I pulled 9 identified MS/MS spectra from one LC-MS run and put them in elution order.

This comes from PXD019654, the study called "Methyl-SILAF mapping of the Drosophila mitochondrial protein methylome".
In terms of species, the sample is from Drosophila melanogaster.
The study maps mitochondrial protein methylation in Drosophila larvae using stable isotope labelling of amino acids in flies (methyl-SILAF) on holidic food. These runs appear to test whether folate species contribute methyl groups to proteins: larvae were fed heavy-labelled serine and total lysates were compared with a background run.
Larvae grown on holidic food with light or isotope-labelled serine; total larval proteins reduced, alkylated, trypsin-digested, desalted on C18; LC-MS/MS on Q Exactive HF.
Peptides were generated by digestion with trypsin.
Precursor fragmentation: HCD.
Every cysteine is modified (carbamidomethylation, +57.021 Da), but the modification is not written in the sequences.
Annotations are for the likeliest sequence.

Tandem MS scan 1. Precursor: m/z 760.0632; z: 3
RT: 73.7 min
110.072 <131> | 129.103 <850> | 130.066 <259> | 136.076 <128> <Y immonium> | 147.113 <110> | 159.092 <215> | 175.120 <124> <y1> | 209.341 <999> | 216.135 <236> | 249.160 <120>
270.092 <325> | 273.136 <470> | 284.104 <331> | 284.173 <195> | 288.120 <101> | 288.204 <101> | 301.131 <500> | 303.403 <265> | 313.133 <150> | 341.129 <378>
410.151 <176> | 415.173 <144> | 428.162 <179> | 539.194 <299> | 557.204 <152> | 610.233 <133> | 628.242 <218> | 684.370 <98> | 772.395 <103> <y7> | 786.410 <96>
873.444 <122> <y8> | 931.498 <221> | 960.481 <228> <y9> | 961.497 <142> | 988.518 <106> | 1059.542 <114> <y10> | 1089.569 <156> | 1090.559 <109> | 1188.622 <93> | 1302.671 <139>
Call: VKGDTGKYEQIVSTGQVSPER
Estimated confidence: 90%
Close rivals: none
Precursor error: +3.4 ppm; Order taken from the database: V1-I11, G15-E20

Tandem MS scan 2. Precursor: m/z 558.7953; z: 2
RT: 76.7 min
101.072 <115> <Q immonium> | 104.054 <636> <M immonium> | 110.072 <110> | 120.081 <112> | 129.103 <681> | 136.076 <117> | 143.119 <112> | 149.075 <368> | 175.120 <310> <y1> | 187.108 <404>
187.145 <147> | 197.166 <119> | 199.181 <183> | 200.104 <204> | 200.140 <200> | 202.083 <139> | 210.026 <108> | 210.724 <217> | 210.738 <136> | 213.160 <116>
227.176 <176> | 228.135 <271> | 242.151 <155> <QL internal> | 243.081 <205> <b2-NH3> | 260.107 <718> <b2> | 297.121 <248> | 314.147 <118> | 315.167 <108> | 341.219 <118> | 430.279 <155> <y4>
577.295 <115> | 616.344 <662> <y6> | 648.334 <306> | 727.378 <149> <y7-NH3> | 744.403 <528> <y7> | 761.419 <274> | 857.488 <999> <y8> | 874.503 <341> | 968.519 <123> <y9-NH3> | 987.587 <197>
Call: MQLQGELAAR
Estimated confidence: 99%
Close rivals: none
Precursor error: +0.3 ppm; Protein match: Uncharacterized protein, isoform B (Dmel\CG18324, A1Z9M0); Residues: 30-39; Order taken from the database: M1-Q2, G5-E6, L7-A9
Further peaks fit a co-eluting peptide: KLLIAVTSDR (2+), giving 577.295 is y5, 648.334 is y6, 761.419 is y7, 874.503 is y8, 987.587 is y9

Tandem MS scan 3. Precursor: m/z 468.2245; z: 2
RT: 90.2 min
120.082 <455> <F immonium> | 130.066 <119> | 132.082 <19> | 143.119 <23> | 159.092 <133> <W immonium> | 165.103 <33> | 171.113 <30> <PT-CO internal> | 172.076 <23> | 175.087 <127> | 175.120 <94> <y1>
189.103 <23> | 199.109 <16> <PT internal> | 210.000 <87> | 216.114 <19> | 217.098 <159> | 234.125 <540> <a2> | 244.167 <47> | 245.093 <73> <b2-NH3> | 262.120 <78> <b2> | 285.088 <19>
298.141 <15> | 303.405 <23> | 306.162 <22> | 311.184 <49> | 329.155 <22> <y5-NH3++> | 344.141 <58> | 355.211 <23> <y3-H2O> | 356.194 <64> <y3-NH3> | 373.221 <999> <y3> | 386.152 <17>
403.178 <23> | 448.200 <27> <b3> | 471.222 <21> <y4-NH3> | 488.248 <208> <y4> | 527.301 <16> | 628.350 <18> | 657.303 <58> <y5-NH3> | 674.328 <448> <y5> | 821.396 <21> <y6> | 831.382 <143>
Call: NFWDPTR
Estimated confidence: 99%
Close rivals: none
Precursor error: +5.1 ppm; Order taken from the database: P5-T6

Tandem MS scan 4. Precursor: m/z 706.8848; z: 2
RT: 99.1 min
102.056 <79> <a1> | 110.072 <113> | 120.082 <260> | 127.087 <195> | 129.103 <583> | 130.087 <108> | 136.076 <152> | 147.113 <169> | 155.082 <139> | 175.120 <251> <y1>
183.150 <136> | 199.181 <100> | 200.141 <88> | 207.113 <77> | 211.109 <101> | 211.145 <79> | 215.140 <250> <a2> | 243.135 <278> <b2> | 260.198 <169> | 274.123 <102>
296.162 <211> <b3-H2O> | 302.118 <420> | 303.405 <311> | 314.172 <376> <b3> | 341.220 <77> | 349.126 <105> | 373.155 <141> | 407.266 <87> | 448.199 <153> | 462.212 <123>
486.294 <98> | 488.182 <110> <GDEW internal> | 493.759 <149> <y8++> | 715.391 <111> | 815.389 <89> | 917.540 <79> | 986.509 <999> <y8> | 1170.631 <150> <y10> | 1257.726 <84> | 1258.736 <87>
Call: EIALPGDEWVKR
Estimated confidence: 90%
Close rivals: none
Precursor error: +6.4 ppm; Protein match: Large ribosomal subunit protein uL13m (mRpL13, Q9VJ38); Residues: 63-74; Order taken from the database: E1-I2, P5-K11

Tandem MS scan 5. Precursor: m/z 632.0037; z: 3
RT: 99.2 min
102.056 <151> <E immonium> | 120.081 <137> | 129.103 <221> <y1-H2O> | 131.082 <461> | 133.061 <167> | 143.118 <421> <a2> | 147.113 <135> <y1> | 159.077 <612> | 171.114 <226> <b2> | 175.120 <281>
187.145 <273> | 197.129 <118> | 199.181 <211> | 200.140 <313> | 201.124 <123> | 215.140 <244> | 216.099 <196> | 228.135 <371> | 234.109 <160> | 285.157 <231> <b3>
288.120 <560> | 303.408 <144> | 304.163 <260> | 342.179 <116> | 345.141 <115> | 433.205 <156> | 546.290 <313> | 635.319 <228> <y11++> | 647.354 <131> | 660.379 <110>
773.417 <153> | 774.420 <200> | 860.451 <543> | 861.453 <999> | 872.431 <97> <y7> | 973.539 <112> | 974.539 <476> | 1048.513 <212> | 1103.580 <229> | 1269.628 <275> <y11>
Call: AVNLNLPTAQHELNMTK
Estimated confidence: 90%
Close rivals: none
Precursor error: +6.0 ppm; Order taken from the database: A1-V2, L4-L6, P7-Q10, H11-T16

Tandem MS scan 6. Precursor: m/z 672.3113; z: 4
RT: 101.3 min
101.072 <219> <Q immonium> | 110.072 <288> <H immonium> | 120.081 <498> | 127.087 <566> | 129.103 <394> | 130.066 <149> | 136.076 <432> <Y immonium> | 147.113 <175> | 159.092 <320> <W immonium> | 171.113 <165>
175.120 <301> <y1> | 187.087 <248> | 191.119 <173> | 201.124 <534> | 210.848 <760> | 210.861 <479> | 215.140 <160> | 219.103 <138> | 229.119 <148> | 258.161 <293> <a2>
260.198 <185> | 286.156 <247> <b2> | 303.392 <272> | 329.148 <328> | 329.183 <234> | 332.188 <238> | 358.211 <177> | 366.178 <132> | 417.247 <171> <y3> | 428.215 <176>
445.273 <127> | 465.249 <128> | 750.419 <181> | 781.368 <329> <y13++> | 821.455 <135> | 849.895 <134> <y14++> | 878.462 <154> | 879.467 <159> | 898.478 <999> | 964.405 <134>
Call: VWQWMEQHPDYQREPGSDLER
Estimated confidence: 90%
Close rivals: none
Precursor error: +4.9 ppm; Protein match: Acyl-coenzyme A oxidase (Acox3, B7Z028); Residues: 84-104; Order taken from the database: V1-W2, Q3-Q7, P9-D18, L19-E20

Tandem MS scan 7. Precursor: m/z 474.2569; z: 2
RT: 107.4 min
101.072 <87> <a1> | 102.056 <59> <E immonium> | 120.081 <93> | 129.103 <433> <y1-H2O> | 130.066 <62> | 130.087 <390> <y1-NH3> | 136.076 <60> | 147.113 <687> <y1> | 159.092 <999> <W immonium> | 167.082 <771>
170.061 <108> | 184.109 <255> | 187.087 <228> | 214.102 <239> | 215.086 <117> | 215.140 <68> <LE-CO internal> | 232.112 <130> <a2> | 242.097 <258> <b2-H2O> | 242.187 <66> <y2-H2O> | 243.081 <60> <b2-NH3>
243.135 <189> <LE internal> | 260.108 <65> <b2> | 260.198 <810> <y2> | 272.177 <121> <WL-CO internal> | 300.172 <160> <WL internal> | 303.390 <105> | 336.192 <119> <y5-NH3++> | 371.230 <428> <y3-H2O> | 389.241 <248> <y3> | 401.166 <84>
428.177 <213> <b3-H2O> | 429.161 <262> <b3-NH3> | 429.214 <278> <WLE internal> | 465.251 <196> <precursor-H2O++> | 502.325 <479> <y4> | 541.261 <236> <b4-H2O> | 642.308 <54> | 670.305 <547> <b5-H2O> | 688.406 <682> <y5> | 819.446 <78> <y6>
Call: QMWLEIK
Estimated confidence: 99%
Close rivals: none
Precursor error: +4.9 ppm; Protein match: Delta(3,5)-Delta(2,4)-dienoyl-CoA isomerase, mitochondrial (Dmel\CG9577, Q9W5W8); Residues: 69-75; Order taken from the database: none

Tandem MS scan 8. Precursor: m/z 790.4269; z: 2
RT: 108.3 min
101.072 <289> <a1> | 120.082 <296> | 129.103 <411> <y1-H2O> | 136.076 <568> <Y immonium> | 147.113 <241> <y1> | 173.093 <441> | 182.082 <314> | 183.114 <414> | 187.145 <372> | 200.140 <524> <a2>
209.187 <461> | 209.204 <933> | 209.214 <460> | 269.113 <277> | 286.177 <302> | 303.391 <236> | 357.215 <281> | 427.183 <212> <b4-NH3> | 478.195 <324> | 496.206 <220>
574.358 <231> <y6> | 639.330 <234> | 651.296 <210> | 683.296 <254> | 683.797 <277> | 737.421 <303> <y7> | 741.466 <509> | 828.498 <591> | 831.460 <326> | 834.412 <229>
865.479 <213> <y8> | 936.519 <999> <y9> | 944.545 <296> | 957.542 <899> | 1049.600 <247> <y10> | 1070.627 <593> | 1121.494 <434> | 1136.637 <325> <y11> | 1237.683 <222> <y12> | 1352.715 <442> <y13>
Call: QVDTSIAQYTGGLVK
Estimated confidence: 99%
Close rivals: none
Precursor error: +8.8 ppm; Protein match: Mitochondrial-processing peptidase subunit alpha (Mppa, Q7K3W2); Residues: 317-331; Order taken from the database: Q1-V2, T10-V14

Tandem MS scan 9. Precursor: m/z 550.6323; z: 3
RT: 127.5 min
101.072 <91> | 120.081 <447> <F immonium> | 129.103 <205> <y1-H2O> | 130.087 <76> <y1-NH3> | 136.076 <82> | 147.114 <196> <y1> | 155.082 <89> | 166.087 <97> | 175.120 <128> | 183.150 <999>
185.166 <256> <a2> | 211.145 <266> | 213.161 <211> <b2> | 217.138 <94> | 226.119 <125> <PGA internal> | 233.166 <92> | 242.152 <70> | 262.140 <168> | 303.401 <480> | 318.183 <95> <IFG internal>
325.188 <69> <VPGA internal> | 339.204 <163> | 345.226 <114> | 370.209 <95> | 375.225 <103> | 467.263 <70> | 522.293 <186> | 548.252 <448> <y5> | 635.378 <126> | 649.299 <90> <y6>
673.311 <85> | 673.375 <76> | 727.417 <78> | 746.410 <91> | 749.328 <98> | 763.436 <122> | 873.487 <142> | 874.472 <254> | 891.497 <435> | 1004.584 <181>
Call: VIIFGVPGAFTPGCSK
Estimated confidence: 90%
Close rivals: none
Precursor error: +6.3 ppm; Protein match: Peroxiredoxin-5 (Prx5, Q960M4); Residues: 66-81; Order taken from the database: V1-I2, I3-F10, P12-S15